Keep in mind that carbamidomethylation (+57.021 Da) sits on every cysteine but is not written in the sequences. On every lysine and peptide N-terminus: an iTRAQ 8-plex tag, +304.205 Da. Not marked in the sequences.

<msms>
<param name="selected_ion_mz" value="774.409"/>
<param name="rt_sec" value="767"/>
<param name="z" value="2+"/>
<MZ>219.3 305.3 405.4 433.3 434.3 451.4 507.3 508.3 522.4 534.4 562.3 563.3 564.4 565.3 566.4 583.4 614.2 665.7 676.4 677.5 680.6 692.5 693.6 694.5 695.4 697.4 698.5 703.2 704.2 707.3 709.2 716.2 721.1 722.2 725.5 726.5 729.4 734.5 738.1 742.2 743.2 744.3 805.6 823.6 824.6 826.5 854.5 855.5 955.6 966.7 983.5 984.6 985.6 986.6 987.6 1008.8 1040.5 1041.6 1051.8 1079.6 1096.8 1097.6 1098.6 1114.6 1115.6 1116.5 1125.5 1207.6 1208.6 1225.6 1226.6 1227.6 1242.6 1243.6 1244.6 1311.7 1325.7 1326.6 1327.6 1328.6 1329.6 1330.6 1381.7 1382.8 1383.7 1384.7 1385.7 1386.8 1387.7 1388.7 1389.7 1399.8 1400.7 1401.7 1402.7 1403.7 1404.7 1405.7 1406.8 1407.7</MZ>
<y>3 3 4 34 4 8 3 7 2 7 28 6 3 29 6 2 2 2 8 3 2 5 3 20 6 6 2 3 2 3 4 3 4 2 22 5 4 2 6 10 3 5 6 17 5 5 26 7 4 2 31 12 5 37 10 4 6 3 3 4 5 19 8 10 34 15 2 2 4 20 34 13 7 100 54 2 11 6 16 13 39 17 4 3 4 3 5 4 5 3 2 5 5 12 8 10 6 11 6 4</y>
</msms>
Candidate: QEYEEGGK 0.99
Molecular formula: C53[13C]14H106N16[15N]2O23; Monoisotopic mass: 1546.8089 Da; Neutral mass: 1546.803 Da; Residues the ladder does not order: none
Marked peaks:
- a1, 405.4
- b1, 433.3
- y1, 451.4
- a2, 534.4
- b2, 562.3
- b2 M+1, 563.3
- y3, 565.3
- y3 M+1, 566.4
- y4-H2O, 676.4
- y4, 694.5
- y4 M+1, 695.4
- a3, 697.4
- b3, 725.5
- b3 M+1, 726.5
- y5-H2O, 805.6
- y5, 823.6
- y5 M+1, 824.6
- a4, 826.5
- b4, 854.5
- b4 M+1, 855.5
- b5, 983.5
- b5 M+1, 984.6
- y6, 986.6
- y6 M+1, 987.6
- b6, 1040.5
- b6 M+1, 1041.6
- b7-H2O, 1079.6
- b7, 1097.6
- y7, 1115.6
- y7 M+1, 1116.5

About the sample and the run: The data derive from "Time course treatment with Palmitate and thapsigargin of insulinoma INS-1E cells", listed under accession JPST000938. This one is from Rattus rattus. Conditions of this sample: material: INS-1E insulinoma cells; strain: INS-1E. Enzymatic digestion was performed using trypsin. Fragmentation: CID; instrument: LTQ Orbitrap Velos. The fragment scans are low resolution (about ±0.5 m/z).